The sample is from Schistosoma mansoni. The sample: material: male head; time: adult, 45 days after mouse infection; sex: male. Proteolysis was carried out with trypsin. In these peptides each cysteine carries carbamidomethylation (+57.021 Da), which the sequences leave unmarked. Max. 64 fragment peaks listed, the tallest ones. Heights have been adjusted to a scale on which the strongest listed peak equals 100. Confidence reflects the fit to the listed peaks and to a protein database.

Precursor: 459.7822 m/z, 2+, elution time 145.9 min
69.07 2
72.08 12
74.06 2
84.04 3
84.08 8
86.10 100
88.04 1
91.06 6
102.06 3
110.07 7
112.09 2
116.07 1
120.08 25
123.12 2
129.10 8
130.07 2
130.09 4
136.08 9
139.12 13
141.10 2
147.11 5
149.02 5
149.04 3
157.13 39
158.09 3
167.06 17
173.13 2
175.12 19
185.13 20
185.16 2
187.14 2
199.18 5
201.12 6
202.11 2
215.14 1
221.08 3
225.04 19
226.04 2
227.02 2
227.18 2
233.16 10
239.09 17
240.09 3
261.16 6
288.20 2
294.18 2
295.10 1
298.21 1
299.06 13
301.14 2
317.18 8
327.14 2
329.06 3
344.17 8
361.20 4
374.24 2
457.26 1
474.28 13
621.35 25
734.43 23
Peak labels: 86.10 Imm-L/I | 112.09 Imm-R-NH3 | 120.08 Imm-F | 157.13 a(2) | 158.09 y(1)-NH3 | 175.12 y(1) | 185.13 b(2) | 199.18 LL-CO internal | 227.18 LL internal | 233.16 LF-CO internal | 261.16 LF internal | 298.21 b(3) | 344.17 y(2)-NH3 | 361.20 y(2) | 374.24 LLF internal | 457.26 y(3)-NH3 | 474.28 y(3) | 621.35 y(4) | 734.43 y(5)
Match: ALLFLWR, 99%
Monoisotopic mass: 917.5487 Da
Precursor mass error: +1.2 ppm
Bonds covered: 5 of 6
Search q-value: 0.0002
Neutral mass: 917.550 Da
Order not fixed by the main ion series: A1-L2